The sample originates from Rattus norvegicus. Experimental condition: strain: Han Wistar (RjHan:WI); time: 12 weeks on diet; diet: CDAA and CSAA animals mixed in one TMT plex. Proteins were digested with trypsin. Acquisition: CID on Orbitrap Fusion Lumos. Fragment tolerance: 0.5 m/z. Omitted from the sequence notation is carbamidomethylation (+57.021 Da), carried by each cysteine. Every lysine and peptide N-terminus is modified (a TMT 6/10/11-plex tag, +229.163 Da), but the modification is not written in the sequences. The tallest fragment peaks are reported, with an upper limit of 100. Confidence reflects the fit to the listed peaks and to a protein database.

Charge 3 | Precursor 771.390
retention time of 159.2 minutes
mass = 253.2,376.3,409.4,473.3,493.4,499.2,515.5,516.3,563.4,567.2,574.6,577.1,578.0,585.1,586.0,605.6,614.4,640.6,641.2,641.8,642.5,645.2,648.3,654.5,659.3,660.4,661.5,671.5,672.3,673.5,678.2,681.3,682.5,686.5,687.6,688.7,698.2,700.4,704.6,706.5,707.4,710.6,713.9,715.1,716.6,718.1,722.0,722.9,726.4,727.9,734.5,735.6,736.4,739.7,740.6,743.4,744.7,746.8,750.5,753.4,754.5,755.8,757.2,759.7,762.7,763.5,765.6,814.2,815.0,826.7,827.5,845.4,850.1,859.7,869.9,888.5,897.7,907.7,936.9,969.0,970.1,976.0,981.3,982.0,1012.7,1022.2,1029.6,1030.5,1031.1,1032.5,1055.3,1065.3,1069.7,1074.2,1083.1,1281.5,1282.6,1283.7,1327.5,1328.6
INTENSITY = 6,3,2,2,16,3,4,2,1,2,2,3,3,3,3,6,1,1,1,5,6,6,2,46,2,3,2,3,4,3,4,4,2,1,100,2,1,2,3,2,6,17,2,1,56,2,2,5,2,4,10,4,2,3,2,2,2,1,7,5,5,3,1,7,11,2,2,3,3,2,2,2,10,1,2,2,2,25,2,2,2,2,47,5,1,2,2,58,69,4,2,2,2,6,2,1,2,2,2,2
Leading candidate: EKTPAPAEGQCADFVSF
P(correct): 0.99
Modified residues: only the fixed ones
Formula: C97[13C]8H160N22[15N]2O32S
Matched intensity: 34%
Cleavages seen: 9 of 16
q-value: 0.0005
Organism: Rattus norvegicus
Precursor neutral mass: 2311.148 Da
Termini: one end was not made by the enzyme
Order not shown by the fragments: E1-K2, T3-A5, P6-E8, G9-Q10, C11-A12
Ion assignments:
- y9, 1030.5
- b2, 716.6
- b14++, 981.3
- b13++, 907.7
- b5++, 493.4
- b12++, 850.1
- b10++, 734.5
- b16++, 1074.2
- y2, 253.2
- y4, 499.2
- y12, 1327.5
- y7, 845.4
- y12 isotope, 1328.6